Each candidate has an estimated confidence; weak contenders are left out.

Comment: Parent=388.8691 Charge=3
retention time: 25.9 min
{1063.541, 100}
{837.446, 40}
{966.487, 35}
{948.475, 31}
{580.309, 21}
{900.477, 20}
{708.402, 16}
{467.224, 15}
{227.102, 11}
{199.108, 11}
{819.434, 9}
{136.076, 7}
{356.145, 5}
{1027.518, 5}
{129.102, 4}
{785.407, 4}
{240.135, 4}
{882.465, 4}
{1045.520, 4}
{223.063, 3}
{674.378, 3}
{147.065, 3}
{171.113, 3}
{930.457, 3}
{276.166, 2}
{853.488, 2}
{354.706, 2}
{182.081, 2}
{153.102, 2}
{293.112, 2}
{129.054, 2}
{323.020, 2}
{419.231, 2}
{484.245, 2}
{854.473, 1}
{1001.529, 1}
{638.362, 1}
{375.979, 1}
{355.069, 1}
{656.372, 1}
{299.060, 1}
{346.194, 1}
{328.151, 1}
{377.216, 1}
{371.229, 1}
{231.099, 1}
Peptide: TPEEKIREY - good, 90%; else PTEEKIREY - speculative, 10%
More than one sequence is compatible with the scan.
Formula: C51H81N13O18
Precursor mass error: +2.8 ppm
Bonds covered: 8 of 8
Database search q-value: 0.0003
Protein's organism: Homo sapiens
Order taken from the database: none
Marked peaks (best match): y(1)+ = 182.081, y(3)+ = 467.224, y(4)+ = 580.309, y(5)+ = 708.402, y(5)++ = 354.706, y(6)+ = 837.446, y(6)++ = 419.231, y(7)+ = 966.487, y(8)+ = 1063.541, b(2)+ = 199.108, b(3)+ = 328.151, b(7)+ = 854.473, y(2)-H2O+ = 293.112, y(5)-NH3++ = 346.194, y(6)-H2O+ = 819.434, y(7)-H2O+ = 948.475, a(2)+ = 171.113, int PE = 227.102, int PEE = 356.145, int EKI = 371.229, Y immonium = 136.076

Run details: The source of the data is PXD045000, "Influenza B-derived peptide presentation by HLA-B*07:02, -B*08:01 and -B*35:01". Species sampled: Homo sapiens. Conditions of this sample: strain: C1R.B*35:01; material: B-lymphoblastoid cells; genotype: transfected with HLA-B*35:01; treatment: uninfected; extract: HLA class I peptides immunopurified with W6/32 antibody; fraction: pool 1. No protease was used to prepare these peptides. MS used: Q Exactive.